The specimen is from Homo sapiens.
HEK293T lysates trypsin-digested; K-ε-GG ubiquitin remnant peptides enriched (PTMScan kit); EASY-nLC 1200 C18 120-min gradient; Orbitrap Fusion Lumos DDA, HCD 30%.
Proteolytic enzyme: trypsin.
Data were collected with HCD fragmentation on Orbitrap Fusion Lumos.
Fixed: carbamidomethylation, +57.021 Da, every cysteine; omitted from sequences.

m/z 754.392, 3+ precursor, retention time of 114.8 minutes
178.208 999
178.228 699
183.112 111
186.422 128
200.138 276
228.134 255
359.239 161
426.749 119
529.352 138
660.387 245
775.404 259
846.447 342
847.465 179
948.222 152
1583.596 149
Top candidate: NLDFQDVLDK[+114.0429]LADMGIAIR (0.90)
PTMs: a diglycine remnant of ubiquitin on K10
Chemical formula: C98H161N27O32S
Explained intensity: 40%
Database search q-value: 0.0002
Organism: Homo sapiens
Stretches of unproven order: N1-L2, D3-L11, G15-I16, A17-R19
Peak identities:
359.239,y3
529.352,y5
660.387,y6
775.404,y7
846.447,y8
228.134,b2
200.138,a2